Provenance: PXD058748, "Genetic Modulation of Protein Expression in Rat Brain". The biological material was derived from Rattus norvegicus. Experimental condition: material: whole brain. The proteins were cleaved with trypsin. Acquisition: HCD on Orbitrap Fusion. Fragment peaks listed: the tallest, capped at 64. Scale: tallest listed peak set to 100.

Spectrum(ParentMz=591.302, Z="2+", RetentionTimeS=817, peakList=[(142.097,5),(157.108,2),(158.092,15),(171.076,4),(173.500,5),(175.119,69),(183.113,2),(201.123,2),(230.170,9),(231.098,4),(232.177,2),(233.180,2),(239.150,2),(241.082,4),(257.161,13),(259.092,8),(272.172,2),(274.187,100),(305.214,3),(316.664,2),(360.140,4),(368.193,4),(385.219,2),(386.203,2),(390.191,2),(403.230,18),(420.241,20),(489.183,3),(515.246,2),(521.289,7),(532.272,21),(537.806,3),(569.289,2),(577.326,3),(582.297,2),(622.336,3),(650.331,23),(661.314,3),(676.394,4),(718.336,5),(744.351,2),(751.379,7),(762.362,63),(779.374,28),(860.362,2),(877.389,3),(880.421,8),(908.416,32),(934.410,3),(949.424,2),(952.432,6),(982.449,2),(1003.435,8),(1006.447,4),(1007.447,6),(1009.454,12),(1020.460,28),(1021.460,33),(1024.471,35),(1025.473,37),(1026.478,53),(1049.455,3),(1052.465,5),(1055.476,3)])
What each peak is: 175.12 -> y(1) | 274.19 -> y(2) | 403.23 -> y(3) | 532.27 -> y(4) | 661.31 -> y(5) | 762.36 -> y(6) | 420.24 -> b(1) | 521.29 -> b(2) | 650.33 -> b(3) | 779.37 -> b(4) | 908.42 -> b(5) | 157.11 -> y(1)-18 | 158.09 -> y(1)-17 | 257.16 -> y(2)-17 | 385.22 -> y(3)-18 | 386.20 -> y(3)-17 | 515.25 -> y(4)-17 | 744.35 -> y(6)-18 | 622.34 -> a(3) | 751.38 -> a(4) | 880.42 -> a(5) | 582.30 -> prec-18^2 | 231.10 -> internal TE | 241.08 -> internal EE-18 | 259.09 -> internal EE | 360.14 -> internal TEE | 489.18 -> internal TEEE | 305.21 -> tag ion
Sequences that fit:
#1 (tmtpro)-DTEEEVR 0.99
Formula: C42[13C]7H81N11[15N]2O20; Theoretical neutral mass: 1180.5896 Da; Intensity explained: 61%; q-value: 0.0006; Source protein: Ryanodine receptor 2 (Ryr2, B0LPN4); Position in protein: 3492-3498; Observed mass: 1180.589 Da